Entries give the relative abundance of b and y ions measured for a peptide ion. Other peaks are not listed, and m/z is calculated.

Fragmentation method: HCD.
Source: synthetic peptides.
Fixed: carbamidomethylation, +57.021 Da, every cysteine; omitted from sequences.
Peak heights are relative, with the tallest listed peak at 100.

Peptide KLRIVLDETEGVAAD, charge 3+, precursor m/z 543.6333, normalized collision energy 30
134.045 54 y1
205.082 51 y2
276.119 7 y3
305.724 2 b5^2
419.779 4 b7^2
484.300 3 b8^2
599.346 7 b10^2
610.440 4 b5
627.856 100 b11^2
677.390 65 b12^2
712.909 34 b13^2
723.524 5 b6
748.428 4 b14^2
838.551 7 b7
967.594 6 b8
1254.705 10 b11

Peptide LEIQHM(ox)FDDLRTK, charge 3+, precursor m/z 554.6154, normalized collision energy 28
147.113 2 y1
243.134 59 b2
248.160 1 y2
259.176 8 y4^2
311.171 1 b5^2
316.690 5 y5^2
356.218 3 b3
374.203 1 y6^2
384.689 2 b6^2
404.262 2 y3
447.738 1 y7^2
458.223 1 b7^2
484.277 1 b4
515.737 2 b8^2
517.346 17 y4
521.255 6 y8^2
573.250 1 b9^2
589.785 31 y9^2
621.336 1 b5
632.373 9 y5
653.814 15 y10^2
707.843 1 b11^2
710.356 100 y11^2
747.400 6 y6
758.367 1 b12^2
768.371 1 b6
774.877 41 y12^2
894.468 5 y7
1030.466 1 b8
1041.503 3 y8
1145.493 2 b9
1178.562 3 y9

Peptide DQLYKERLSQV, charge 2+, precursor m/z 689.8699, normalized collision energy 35
118.086 1 y1
244.093 100 b2
246.145 2 y2
333.177 2 y3
357.177 19 b3
430.253 3 y7^2
446.261 1 y4
467.243 3 b7^2
511.785 4 y8^2
520.240 1 b4
523.785 1 b8^2
567.301 2 b9^2
568.327 5 y9^2
602.362 9 y5
631.330 2 b10^2
632.356 5 y10^2
731.405 18 y6
859.500 29 y7
933.479 2 b7
1022.563 37 y8
1046.563 1 b8
1133.595 1 b9
1135.647 15 y9

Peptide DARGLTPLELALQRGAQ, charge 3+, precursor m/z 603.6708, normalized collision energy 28
147.076 15 y1
218.114 1 y2
275.135 3 y3
307.666 2 b6^2
336.693 9 y6^2
343.172 1 b3
356.193 37 b7^2
372.212 5 y7^2
412.735 19 b8^2
428.754 7 y8^2
431.236 17 y4
477.256 98 b9^2
493.275 2 y9^2
513.278 8 b5
533.798 72 b10^2
559.295 59 y5
569.317 43 b11^2
598.343 7 y11^2
614.326 48 b6
625.859 3 b12^2
672.379 83 y6
689.888 1 b13^2
743.416 73 y7
767.939 25 b14^2
796.449 23 b15^2
824.462 34 b8
831.968 84 b16^2
856.500 28 y8
953.505 100 b9
985.543 14 y9
1066.589 9 b10
1098.627 1 y10
1137.626 11 b11

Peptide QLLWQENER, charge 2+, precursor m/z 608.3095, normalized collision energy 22
175.119 6 y1
242.150 46 b2
304.162 5 y2
338.156 1 y5^2
355.234 38 b3
418.204 16 y3
431.196 54 y6^2
487.738 29 y7^2
541.313 9 b4
544.280 4 y8^2
547.247 44 y4
669.372 2 b5
675.306 100 y5
798.414 1 b6
861.385 86 y6
912.457 1 b7
974.469 69 y7
1041.500 1 b8
1087.553 3 y8

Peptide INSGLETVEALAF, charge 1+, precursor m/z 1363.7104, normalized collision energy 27
372.188 19 b4
485.272 13 b5
614.314 26 b6
715.362 29 b7
814.430 33 b8
943.473 28 b9
1014.510 100 b10
1127.594 39 b11
1198.631 16 b12

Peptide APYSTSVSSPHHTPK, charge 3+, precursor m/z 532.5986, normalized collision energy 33
147.113 28 y1
169.097 68 b2
244.166 50 y2
310.169 5 y5^2
332.160 8 b3
345.213 31 y3
358.696 20 y6^2
402.212 8 y7^2
419.193 8 b4
445.728 12 y8^2
482.272 11 y4
538.778 34 y10^2
589.302 35 y11^2
619.331 9 y5
632.818 100 y12^2
706.341 38 b7
714.349 77 y13^2
716.384 35 y6
762.876 9 y14^2
793.373 20 b8
803.416 18 y7
890.448 49 y8
989.516 11 y9
1076.548 12 y10
1177.596 5 y11

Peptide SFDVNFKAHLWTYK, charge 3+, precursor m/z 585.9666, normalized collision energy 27
147.113 4 y1
235.108 16 b2
310.176 3 y2
350.135 13 b3
411.224 4 y3
424.227 1 y6^2
580.298 4 b10^2
597.303 10 y4
654.348 21 y10^2
703.883 21 y11^2
710.387 3 y5
761.396 100 y12^2
834.930 8 y13^2
847.446 5 y6
918.483 8 y7
1046.578 3 y8
1193.647 1 y9